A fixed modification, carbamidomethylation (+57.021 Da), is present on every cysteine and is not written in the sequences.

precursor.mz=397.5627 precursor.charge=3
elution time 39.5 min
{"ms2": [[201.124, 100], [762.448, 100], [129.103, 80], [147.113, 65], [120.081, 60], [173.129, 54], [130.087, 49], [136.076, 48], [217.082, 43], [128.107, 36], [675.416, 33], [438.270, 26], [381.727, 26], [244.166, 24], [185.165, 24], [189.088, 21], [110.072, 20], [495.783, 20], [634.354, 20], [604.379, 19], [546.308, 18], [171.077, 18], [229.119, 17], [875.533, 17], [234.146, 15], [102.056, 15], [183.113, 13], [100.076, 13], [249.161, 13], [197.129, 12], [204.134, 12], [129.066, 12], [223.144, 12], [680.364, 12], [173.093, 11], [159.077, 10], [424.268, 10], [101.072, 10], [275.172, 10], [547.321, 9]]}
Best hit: VTDLSATRLSK
Probability: 99%
PTMs: none; Theoretical neutral mass: 1189.6667 Da; Share of listed intensity explained: 66%; Bond coverage: 8 of 10; From protein: Sorbitol dehydrogenase (SORD, Q00796); Neutral mass: 1189.666 Da
Ion assignments: 129.103 [y1-H2O] | 130.087 [y1-NH3] | 147.113 [y1] | 159.077 [internal SA] | 173.093 [internal AT] | 173.129 [a2] | 183.113 [b2-H2O] | 189.088 [internal TD-CO] | 201.124 [b2] | 217.082 [internal TD] | 229.119 [internal DL] | 234.146 [y2] | 381.727 [y7++] | 438.270 [y8++] | 495.783 [y9++] | 546.308 [y10++] | 604.379 [y5] | 675.416 [y6] | 762.448 [y7] | 875.533 [y8]

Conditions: The biological material was derived from Homo sapiens. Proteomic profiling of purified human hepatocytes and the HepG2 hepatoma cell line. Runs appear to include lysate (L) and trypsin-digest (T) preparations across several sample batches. Recorded for this sample: method: Q Exactive, LC-MS/MS. Precursors were fragmented using HCD.